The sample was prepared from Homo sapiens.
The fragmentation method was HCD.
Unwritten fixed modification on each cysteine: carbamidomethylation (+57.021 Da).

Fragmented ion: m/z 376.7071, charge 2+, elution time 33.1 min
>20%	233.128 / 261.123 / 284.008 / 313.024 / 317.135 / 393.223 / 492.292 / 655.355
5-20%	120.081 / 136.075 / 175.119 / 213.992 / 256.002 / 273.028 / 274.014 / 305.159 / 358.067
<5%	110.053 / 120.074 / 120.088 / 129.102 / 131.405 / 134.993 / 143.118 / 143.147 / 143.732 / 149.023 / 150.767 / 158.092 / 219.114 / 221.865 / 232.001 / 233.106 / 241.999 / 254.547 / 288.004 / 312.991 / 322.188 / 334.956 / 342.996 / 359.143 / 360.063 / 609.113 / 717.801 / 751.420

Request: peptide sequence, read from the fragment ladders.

Precursor neutral mass is 751.400 Da (m/z 376.7071, charge state 2+).

y ions in order from the C-terminus, measured from water plus a proton (19.018):
y1 175.119: +156.101 = R
y2 322.188: +147.069 = F
y3 393.223: +71.035 = A
y4 492.292: +99.069 = V
y5 655.355: +163.063 = Y
From the last y ion up to MH+: 97.05 = P

The matching sequence is PYVAFR, which has a calculated mass of 751.402 Da.

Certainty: high, 99%
Peak labels:
120.081  imm. F
136.075  imm. Y
158.092  y1-NH3
175.119  y1
219.114  AF internal
233.128  a2
261.123  b2
305.159  y2-NH3
322.188  y2
393.223  y3
492.292  y4
655.355  y5